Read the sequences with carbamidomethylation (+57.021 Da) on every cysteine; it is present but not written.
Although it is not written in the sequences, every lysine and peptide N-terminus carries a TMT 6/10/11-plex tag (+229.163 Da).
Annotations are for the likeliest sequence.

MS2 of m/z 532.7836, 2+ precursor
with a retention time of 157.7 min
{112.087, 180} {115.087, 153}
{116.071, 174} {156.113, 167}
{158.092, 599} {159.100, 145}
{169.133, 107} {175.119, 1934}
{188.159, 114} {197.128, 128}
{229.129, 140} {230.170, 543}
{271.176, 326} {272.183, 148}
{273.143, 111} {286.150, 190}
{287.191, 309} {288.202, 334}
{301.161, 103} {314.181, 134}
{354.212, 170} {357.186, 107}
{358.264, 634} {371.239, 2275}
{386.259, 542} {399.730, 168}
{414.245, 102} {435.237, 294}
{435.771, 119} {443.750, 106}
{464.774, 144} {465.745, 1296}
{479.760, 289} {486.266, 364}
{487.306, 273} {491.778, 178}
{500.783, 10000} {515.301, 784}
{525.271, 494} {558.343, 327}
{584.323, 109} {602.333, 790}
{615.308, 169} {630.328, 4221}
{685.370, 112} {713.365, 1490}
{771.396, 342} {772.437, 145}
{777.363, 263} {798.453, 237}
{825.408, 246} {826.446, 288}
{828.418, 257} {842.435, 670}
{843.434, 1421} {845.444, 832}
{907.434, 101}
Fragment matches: 112.087 -> imm(R-NH3), 158.092 -> y1-NH3, 175.119 -> y1, 230.170 -> intact tag, 271.176 -> y2-NH3, 287.191 -> b1, 288.202 -> y2, 358.264 -> a2, 371.239 -> y3-CH4SO, 386.259 -> b2, 435.237 -> y3, 486.266 -> y4-CH4SO, 487.306 -> a3, 500.783 -> p-CH4SO(2+), 515.301 -> b3, 602.333 -> a4, 615.308 -> y5-CH4SO, 630.328 -> b4, 713.365 -> b5-CH4SO, 777.363 -> b5, 826.446 -> b6-CH4SO
What it could be:
  GVEDM[+15.9949]LR 0.99
Modifications: oxidation on M5 | Elemental formula: C41[13C]4H78N11[15N]O15S | Theoretical neutral mass: 1063.5535 Da | Error: -0.8 ppm | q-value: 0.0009 | Protein match: Parkin-co-regulated gene product (PACRG, B1B601) | Organism: Chlamydomonas reinhardtii | Order not shown by the fragments: none

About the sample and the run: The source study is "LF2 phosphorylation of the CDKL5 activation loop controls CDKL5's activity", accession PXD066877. The sample material stems from Chlamydomonas reinhardtii. Recorded for this sample: method: TMT 6-plex, Q Exactive Plus. Digestion protease: trypsin. Fragmentation mode: HCD.